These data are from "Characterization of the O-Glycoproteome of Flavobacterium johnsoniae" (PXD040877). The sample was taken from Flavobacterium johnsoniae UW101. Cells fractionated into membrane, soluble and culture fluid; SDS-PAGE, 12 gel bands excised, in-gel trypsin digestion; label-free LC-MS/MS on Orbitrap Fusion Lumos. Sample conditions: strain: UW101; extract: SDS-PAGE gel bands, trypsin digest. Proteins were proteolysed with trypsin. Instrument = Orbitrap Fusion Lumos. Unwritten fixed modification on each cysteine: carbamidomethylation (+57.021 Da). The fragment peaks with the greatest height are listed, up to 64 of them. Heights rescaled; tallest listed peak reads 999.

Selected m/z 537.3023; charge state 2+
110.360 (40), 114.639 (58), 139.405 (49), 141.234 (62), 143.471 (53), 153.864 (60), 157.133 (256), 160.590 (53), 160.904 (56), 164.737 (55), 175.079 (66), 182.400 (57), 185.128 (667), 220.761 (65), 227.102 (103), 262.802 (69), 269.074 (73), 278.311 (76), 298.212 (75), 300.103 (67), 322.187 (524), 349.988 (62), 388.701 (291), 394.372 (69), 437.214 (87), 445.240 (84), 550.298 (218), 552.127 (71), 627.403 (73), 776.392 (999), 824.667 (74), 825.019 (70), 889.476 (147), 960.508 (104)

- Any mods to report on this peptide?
  The answer is no.

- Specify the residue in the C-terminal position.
  Arginine (R).

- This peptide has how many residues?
  Residue count: 9.

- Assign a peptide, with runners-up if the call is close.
  IALPEIDFR
Estimated confidence: 99%

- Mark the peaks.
  322.187 (y2), 437.214 (y3), 550.298 (y4), 776.392 (y6), 388.701 (y6++), 889.476 (y7), 445.240 (y7++), 960.508 (y8), 185.128 (b2), 298.212 (b3), 157.133 (a2), 227.102 (int(PE))

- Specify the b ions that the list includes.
  b2 and b3.

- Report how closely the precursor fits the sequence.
  The theoretical value, m/z 537.3031, yields a relative error of -1.5 ppm.